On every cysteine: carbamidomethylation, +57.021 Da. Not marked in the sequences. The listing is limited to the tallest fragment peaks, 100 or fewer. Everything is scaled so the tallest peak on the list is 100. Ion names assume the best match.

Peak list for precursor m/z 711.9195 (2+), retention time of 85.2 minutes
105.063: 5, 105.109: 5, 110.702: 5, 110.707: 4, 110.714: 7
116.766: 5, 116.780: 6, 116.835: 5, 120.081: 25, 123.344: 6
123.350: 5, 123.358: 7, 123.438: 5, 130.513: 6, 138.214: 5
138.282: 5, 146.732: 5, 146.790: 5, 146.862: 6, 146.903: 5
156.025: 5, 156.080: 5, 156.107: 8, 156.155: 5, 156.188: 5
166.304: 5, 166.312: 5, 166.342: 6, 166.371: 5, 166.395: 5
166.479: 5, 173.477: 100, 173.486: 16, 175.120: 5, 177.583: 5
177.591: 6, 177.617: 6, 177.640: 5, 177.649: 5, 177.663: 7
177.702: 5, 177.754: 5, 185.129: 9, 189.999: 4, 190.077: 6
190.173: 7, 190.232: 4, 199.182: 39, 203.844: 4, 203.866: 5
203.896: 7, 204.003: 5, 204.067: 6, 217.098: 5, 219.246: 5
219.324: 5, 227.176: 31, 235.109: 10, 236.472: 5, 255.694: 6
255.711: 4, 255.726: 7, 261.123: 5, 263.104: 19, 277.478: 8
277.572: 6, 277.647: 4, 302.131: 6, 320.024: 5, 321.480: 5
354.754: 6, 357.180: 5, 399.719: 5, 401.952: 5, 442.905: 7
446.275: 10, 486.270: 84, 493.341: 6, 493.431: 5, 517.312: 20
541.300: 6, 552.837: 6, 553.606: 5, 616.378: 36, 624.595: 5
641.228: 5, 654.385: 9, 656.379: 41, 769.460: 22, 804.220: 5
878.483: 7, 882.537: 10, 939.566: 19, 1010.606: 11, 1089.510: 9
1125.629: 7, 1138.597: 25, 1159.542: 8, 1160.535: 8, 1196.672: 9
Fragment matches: {"y5+": 486.270, "y7+ +GL": 656.379, "y8+ +L": 769.460, "y9+ +L": 882.537, "y10+ +G": 939.566, "y11+ +A": 1010.606, "y12+ +D": 1125.629, "y13+ +A": 1196.672, "b2+ +IL": 227.176, "b6+": 541.300, "b7+ +L": 654.385, "a2+": 199.182, "int DAGL": 357.180}
Candidate: ILADAGLLGLPNAGK (confidence 0.99)
Modifications: none
Elemental formula: C64H111N17O19
Calculated mass: 1421.8242 Da
Precursor mass error: +0.2 ppm
Matched intensity: 30%
Bonds covered: 8 of 14
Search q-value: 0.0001
Taxon: Nitratidesulfovibrio vulgaris

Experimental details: The sample is from Nitratidesulfovibrio vulgaris str. Hildenborough. Conditions of this sample: strain: Hildenborough DSM 644; material: whole cell pellet; treatment: no sulfamethoxazole; dose: 0 µM; medium: hydrogen, acetate, sulfate; time: day 31, late stationary phase; extract: tryptic digest of crude extract. Digested with trypsin. These are HCD spectra acquired on Orbitrap Fusion.